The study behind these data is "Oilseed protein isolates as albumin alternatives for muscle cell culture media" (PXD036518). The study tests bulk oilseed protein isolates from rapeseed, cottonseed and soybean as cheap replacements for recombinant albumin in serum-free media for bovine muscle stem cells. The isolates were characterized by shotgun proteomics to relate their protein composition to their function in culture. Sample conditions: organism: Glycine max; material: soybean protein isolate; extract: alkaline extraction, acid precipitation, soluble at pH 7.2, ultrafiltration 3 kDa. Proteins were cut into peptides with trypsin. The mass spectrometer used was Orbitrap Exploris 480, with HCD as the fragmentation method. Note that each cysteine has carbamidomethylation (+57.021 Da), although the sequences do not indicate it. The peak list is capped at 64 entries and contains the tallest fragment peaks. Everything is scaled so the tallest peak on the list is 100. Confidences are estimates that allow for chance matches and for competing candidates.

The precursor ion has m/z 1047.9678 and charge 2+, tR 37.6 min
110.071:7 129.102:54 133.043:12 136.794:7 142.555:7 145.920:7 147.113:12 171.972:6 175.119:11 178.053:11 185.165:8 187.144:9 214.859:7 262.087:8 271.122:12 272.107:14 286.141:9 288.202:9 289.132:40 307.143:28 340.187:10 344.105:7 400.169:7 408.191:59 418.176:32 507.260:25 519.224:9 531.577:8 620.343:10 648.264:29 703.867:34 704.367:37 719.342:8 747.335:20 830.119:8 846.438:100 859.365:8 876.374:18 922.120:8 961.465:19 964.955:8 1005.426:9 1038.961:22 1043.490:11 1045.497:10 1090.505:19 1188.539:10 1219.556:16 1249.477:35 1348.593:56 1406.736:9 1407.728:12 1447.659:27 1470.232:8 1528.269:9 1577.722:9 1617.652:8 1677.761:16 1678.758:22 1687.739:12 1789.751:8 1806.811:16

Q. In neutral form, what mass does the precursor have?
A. Neutral mass = 2 × (m/z − 1.00728) = 2093.921 Da.

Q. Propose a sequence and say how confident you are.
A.
* CKETEVEEEDPELVTCK 99%

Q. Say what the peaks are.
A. y1-H2O (129.102); a1 (133.043); y1 (147.113); int. TC (262.087); b2-H2O (271.122); b2-NH3 (272.107); b2 (289.132); y2 (307.143); int. PEL (340.187); b3-H2O (400.169); y3 (408.191); b3 (418.176); y4 (507.260); b4 (519.224); y5 (620.343); b5 (648.264); a6 (719.342); b6 (747.335); y7 (846.438); b7 (876.374); y8 (961.465); b8 (1005.426); p-H2O²⁺ (1038.961); y9 (1090.505); y10 (1219.556); b10 (1249.477); y11 (1348.593); y12 (1447.659); y14 (1677.761); y14 iso1 (1678.758); b14 (1687.739); y15-NH3 (1789.751); y15 (1806.811)